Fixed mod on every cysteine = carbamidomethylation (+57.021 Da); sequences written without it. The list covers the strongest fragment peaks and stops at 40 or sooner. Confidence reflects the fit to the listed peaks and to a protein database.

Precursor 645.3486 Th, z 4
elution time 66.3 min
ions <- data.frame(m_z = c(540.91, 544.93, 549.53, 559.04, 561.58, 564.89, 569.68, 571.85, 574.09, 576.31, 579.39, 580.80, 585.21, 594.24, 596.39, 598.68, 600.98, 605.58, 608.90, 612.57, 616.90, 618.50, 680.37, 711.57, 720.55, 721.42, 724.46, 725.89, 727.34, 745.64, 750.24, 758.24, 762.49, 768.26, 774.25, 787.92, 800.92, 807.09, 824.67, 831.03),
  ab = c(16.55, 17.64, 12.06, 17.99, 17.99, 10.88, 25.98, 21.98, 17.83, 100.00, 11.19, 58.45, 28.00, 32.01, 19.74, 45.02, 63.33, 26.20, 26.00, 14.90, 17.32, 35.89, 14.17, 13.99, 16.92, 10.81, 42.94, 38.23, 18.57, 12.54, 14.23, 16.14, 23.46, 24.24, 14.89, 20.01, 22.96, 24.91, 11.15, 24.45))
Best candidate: DKNATARERVLKGLEAVAN(+0.98)HGSVAA [uncertain]; or DKN(+0.98)ATARERVLKGLEAVANHGSVAA [outside chance]; or DKNATARER(+0.98)VLKGLEAVANHGSVAA [outside chance]; or DKNATAR(+0.98)ERVLKGLEAVANHGSVAA [outside chance]
The doubt is over which residue is modified.
Protein: Elongation factor 3 (tef3, O94489)
Residues: 63-87
Fragment ions (first sequence): y13(2+) at 598.68, b13(2+) at 720.55, b20(3+) at 725.89, y8 at 727.34

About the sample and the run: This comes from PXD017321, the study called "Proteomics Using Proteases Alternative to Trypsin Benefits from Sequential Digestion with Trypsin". The sample material stems from Schizosaccharomyces pombe OY26. Sample details: strain: oy26; material: whole cell lysate; extract: in-gel digest with AspN. The digesting enzyme was Asp-N. Instrument: LTQ Orbitrap Elite (fragmentation by CID). Expect fragment mass errors of up to 0.5 m/z.